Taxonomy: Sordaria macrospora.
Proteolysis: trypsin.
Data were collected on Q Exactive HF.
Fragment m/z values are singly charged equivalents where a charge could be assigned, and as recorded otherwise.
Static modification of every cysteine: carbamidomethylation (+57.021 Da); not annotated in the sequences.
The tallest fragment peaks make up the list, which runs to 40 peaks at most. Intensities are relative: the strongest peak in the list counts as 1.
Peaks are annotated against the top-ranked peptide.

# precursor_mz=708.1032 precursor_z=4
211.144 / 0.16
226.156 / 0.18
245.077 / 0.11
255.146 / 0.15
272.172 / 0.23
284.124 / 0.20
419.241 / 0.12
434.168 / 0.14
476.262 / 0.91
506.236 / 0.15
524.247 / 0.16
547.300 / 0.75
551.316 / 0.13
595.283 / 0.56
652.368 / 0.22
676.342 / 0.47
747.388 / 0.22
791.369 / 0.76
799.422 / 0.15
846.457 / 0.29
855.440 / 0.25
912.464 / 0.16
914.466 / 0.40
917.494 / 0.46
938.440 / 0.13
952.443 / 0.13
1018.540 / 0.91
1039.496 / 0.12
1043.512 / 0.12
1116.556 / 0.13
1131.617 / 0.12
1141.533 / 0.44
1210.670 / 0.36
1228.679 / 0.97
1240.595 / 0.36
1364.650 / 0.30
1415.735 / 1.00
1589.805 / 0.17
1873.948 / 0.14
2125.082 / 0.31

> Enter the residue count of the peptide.
Peptide length = 26 residues.

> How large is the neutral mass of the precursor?
2828.384 Da. Working: subtract the proton mass 1.00728 from the m/z, then multiply by 4.

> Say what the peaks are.
272.172 is y2 +PR, 419.241 is y3 +F, 476.262 is y4 +G, 547.300 is y5 +A, 676.342 is y6 +E, 791.369 is y7 +D, 938.440 is y8 +F, 1039.496 is y9 +T, 1364.650 is y12 +PVE, 1589.805 is y14 +PK, 524.247 is b5, 595.283 is b6 +A, 855.440 is b8 +IF, 912.464 is b9 +G, 1141.533 is b11 +ND, 1240.595 is b12 +V, 255.146 is y2-NH3, 506.236 is b5-H2O, 1873.948 is b18-H2O, 226.156 is PK internal, 245.077 is DE internal, 434.168 is FGND internal, 551.316 is PKPVE internal, 652.368 is PKPVET internal

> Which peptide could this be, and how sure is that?
ADHSIAIFGNDVPKPVETFDEAGFPR
How sure: firm

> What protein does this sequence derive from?
RNA helicase (SMACR_02116, A0A8S8ZMQ4), residues 45 to 70.

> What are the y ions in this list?
y2, y3, y4, y5, y6, y7, y8, y9, y12 and y14.